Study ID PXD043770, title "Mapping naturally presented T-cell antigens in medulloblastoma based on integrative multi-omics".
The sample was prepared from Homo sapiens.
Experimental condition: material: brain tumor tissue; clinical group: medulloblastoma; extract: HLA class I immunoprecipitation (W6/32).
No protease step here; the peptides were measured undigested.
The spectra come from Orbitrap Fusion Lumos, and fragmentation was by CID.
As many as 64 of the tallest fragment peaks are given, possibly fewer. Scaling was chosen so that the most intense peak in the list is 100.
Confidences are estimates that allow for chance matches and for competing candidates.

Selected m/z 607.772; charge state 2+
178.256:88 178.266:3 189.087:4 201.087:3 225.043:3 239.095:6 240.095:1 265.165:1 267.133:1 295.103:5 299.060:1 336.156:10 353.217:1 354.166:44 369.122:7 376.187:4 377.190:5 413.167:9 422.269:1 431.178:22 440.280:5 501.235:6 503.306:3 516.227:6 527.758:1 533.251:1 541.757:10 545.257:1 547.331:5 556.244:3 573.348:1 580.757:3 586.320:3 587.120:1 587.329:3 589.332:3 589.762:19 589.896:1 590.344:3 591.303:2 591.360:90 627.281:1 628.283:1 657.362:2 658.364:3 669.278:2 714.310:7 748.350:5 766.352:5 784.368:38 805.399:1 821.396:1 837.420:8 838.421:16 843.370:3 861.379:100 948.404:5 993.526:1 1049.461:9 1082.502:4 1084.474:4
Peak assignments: {"internal ST": 189.087, "internal AE": 201.087, "y2": 267.133, "y3-H2O": 336.156, "y3": 354.166, "b4-H2O": 413.167, "b4": 431.178, "y4": 501.235, "b6": 714.310, "y6-H2O": 766.352, "y6": 784.368, "b7-H2O": 843.370, "b7": 861.379, "b8": 948.404, "b9": 1049.461}
Call: ETAEPWFSTF
Est. probability: 99%
Formula: C58H75N11O18 | Intensity explained: 44% | Backbone bonds with an ion: 5 of 9 | Protein match: TBC1 domain family member 5 (TBC1D5, Q92609) | Protein positions: 259-268 | Observed mass: 1213.529 Da | Stretches of unproven order: E1-E4, P5-W6
Probably mixed in: EVFPLAM[Oxidation]NYL (2+), giving b3 376.187, y4 556.244, b5 586.320, y5 627.281, b6 657.362, y7 837.420